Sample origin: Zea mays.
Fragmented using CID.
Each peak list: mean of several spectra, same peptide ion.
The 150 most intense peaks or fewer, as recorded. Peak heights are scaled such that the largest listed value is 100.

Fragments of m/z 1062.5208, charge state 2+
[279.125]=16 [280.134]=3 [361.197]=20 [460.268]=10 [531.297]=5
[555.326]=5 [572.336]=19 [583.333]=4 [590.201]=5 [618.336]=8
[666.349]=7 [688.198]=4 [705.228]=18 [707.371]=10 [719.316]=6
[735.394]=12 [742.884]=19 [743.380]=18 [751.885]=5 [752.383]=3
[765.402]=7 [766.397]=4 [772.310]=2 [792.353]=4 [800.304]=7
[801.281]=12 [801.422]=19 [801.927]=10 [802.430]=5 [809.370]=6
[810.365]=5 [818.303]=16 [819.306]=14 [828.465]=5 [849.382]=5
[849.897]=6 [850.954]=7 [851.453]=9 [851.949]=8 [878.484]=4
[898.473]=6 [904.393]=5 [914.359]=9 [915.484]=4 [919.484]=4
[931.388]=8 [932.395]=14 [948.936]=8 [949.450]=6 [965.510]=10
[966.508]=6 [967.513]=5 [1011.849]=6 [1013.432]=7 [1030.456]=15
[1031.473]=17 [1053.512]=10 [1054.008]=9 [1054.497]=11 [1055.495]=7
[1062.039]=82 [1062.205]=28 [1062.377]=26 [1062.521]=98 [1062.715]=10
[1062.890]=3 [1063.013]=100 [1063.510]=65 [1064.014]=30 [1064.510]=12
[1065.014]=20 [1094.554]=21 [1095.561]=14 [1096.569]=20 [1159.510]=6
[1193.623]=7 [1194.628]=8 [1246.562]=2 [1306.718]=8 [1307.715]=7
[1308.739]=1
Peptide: ADDNSSDILVESIFSAVVDK
Match confidence: secure, 99%
Other contenders: none in contention
Mods: none
Intensity explained: 29%
Residues the ladder does not order: A1-S6, V18-K20
Assignments:
* 1094.554 = y10
* 361.197 = y3
* 705.228 = b7
* 1031.473 = b10 13C
* 818.303 = b8
* 1030.456 = b10
* 819.306 = b8 13C
* 1095.561 = y10 13C
* 801.281 = b8-NH3
* 1054.497 = precursor-H2O(2+) 13C2
* 1053.512 = precursor-H2O(2+)
* 965.510 = y9
* 460.268 = y4
* 1054.008 = precursor-H2O(2+) 13C
* 914.359 = b9-NH3
* 931.388 = b9
* 1306.718 = y12
* 1194.628 = y11 13C
* 618.336 = y6
* 1193.623 = y11
* 765.402 = y7
* 1013.432 = b10-NH3
* 800.304 = b8-H2O
* 1307.715 = y12 13C
* 966.508 = y9 13C
* 1159.510 = b11
* 590.201 = b6
* 531.297 = y5
* 967.513 = y9 13C2
* 688.198 = b7-NH3
* 766.397 = y7 13C
* 878.484 = y8
* 1308.739 = y12 13C2